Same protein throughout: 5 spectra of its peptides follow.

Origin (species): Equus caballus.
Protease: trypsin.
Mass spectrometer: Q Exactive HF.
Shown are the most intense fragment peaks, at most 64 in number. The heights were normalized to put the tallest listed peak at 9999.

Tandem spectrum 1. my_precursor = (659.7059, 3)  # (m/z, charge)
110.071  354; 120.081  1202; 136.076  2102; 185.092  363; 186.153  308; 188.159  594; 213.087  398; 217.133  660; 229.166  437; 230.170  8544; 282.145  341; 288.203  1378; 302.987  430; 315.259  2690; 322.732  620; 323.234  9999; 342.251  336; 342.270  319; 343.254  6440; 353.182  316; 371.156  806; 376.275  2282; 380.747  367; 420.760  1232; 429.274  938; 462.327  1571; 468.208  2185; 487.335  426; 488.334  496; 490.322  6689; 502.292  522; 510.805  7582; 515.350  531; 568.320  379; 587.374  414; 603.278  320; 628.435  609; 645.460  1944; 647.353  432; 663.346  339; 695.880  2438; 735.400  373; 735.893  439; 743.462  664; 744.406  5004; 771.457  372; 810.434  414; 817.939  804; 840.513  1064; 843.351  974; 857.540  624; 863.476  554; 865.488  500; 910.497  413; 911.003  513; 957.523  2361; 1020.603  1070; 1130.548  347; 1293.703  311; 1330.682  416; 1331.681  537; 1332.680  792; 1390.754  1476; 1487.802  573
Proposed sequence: (+229.16)-LFPPSADYPDLRK(+229.16)
Match confidence: 99%
Alternatives: nothing close
Marked peaks: y3(2+) at 323.234, whole tag at 230.170, y6(2+) at 510.805, b2 at 490.322, b1 at 343.254, y11(2+) at 744.406, a1 at 315.259, y10(2+) at 695.880, b7 at 957.523, y1 at 376.275, internal PPSAD at 468.208, imm Y at 136.076, y3 at 645.460, a2 at 462.327, y10 at 1390.754, y5-NH3(2+) at 420.760, imm F at 120.081, y6 at 1020.603, y5-NH3 at 840.513, y5(2+) at 429.274, internal PSAD at 371.156, y12(2+) at 817.939, y4-NH3 at 743.462, y5 at 857.540, y3-NH3 at 628.435, y11 at 1487.802, y2-NH3 at 515.350, y6-NH3(2+) at 502.292, y11-NH3(2+) at 735.893, y9(2+) at 647.353, b3 at 587.374, internal PD at 213.087, y7(2+) at 568.320, y11-H2O(2+) at 735.400, b5 at 771.457, y4(2+) at 380.747, internal PS at 185.092, internal PPS at 282.145, internal PPSA at 353.182, y9 at 1293.703

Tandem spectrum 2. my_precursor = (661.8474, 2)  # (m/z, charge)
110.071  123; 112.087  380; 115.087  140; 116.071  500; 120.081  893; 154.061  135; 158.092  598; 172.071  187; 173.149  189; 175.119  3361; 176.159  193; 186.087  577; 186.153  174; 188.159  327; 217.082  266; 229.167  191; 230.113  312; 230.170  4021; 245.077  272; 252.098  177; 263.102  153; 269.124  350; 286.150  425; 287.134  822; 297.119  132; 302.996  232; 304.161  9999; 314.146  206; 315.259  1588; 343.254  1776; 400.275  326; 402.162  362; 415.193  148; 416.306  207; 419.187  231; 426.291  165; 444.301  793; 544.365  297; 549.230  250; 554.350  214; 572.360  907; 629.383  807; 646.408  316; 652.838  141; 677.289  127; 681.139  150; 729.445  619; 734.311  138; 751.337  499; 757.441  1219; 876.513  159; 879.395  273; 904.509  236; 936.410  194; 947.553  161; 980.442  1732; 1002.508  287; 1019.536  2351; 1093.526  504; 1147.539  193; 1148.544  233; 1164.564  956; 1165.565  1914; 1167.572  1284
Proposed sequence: (+229.16)-ITQGQFDER
Match confidence: 99%
Alternatives: nothing close
Marked peaks: y2 at 304.161, whole tag at 230.170, y1 at 175.119, b7 at 1019.536, b1 at 343.254, y8 at 980.442, a1 at 315.259, b5 at 757.441, b3 at 572.360, imm F at 120.081, y2-NH3 at 287.134, b4 at 629.383, b2 at 444.301, a5 at 729.445, y1-NH3 at 158.092, internal QG at 186.087, y6 at 751.337, y2-H2O at 286.150, imm R-NH3 at 112.087, y3-NH3 at 402.162, internal TQ at 230.113, a3 at 544.365, b7-NH3 at 1002.508, y7 at 879.395, internal DE at 245.077, internal DE-CO at 217.082, y4-NH3 at 549.230, b6 at 904.509, y3 at 419.187, b3-H2O at 554.350, a2 at 416.306, internal QGQ at 314.146, b2-H2O at 426.291, a6 at 876.513, internal FD at 263.102, internal TQGQ at 415.193, parent-H2O(2+) at 652.838, y6-NH3 at 734.311, y5-NH3 at 677.289

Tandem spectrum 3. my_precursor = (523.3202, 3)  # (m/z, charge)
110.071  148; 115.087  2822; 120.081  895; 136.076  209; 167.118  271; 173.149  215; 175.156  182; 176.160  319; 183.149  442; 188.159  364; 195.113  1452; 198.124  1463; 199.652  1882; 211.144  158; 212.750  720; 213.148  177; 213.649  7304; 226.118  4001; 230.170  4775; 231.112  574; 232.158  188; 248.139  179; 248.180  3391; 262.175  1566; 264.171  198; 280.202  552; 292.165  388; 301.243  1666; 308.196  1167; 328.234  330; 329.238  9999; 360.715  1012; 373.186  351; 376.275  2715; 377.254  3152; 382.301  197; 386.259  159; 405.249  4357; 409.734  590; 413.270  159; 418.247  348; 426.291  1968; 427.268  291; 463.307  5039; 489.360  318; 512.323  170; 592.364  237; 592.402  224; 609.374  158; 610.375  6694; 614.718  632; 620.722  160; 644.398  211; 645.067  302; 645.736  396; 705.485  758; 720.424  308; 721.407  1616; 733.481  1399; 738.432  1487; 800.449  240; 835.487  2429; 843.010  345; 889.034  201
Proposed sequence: (+229.16)-VPPPLPQFSK(+229.16)
Match confidence: 99%
Alternatives: nothing close
Marked peaks: b1 at 329.238, y3 at 610.375, y2 at 463.307, whole tag at 230.170, internal PPPL at 405.249, internal PQ at 226.118, y1 at 376.275, y5 at 835.487, b2 at 426.291, a1 at 301.243, y4-NH3 at 721.407, y4 at 738.432, internal PQ-CO at 198.124, internal PP at 195.113, b5 at 733.481, internal PPL at 308.196, y4-H2O(2+) at 360.715, imm F at 120.081, a5 at 705.485, y5-NH3(2+) at 409.734, internal PL-CO at 183.149, internal PPP at 292.165, internal PQF at 373.186, y5(2+) at 418.247, y4-H2O at 720.424, internal PP-CO at 167.118, y3-H2O at 592.364, y2(2+) at 232.158, internal PL at 211.144

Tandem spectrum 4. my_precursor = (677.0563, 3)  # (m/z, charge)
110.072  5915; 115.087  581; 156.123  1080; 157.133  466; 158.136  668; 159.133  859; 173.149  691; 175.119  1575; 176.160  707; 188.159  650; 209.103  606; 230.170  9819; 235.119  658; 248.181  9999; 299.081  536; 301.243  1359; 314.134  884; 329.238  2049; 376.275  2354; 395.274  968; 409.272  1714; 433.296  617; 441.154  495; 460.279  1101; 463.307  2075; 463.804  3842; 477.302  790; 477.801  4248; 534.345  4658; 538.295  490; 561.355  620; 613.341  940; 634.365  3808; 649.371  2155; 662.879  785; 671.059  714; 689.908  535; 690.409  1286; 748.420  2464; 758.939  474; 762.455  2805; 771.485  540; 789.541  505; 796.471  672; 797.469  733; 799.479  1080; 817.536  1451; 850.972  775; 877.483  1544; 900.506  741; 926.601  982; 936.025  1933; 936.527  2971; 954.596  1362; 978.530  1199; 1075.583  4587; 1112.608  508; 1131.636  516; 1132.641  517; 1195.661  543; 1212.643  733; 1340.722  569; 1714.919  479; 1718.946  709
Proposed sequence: (+229.16)-VMK(+229.16)HPTDLDASK(+229.16)
Match confidence: 99%
Alternatives: nothing close
Marked peaks: whole tag at 230.170, imm H at 110.072, y3 at 534.345, y8 at 1075.583, b4(2+) at 477.801, b7(2+) at 634.365, y5 at 762.455, b9(2+) at 748.420, y1 at 376.275, y4 at 649.371, y2 at 463.307, b1 at 329.238, b3(2+) at 409.272, y6 at 877.483, b3 at 817.536, b4 at 954.596, a1 at 301.243, y7 at 978.530, b2 at 460.279, a4 at 926.601, internal PTD at 314.134, y11(2+) at 850.972, y9 at 1212.643, parent-H2O(3+) at 671.059, internal HP at 235.119, a3 at 789.541, y8(2+) at 538.295

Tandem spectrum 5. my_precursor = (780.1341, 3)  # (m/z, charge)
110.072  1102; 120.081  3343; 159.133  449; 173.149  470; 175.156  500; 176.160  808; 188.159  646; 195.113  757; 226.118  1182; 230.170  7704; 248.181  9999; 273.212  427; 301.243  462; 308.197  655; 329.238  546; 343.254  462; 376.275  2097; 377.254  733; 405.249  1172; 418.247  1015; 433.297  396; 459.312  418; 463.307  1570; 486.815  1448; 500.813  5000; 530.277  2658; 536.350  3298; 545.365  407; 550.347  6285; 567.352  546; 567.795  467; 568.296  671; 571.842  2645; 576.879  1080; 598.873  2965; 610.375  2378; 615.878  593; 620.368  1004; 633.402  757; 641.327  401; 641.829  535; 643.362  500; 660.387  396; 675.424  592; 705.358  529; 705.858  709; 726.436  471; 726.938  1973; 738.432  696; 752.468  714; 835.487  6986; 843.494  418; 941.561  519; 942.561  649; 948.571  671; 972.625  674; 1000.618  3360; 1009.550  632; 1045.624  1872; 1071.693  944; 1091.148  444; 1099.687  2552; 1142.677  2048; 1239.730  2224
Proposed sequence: (+229.16)-GQDIK(+229.16)VPPPLPQFSK(+229.16)
Match confidence: 99%
Alternatives: nothing close
Marked peaks: whole tag at 230.170, y5 at 835.487, b6(2+) at 550.347, b5(2+) at 500.813, b5 at 1000.618, imm F at 120.081, b7(2+) at 598.873, b3 at 530.277, y8(2+) at 571.842, b6 at 1099.687, y3 at 610.375, y9 at 1239.730, y1 at 376.275, y8 at 1142.677, y7 at 1045.624, y2 at 463.307, internal PQ at 226.118, internal PPPL at 405.249, y5(2+) at 418.247, y9(2+) at 620.368, a6 at 1071.693, internal PP at 195.113, b10(2+) at 752.468, y4 at 738.432, a5 at 972.625, y6 at 948.571, internal PPL at 308.197, b4 at 643.362

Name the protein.
Creatine kinase S-type, mitochondrial (CKMT2, F6X8T2).

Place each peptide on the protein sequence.
LFPPSADYPDLRK (195-207), VMKHPTDLDASK (286-297), ITQGQFDER (298-306), GQDIKVPPPLPQFSK (552-566), VPPPLPQFSK (557-566).

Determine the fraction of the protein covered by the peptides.
In residues: 49 of 567, or 9%.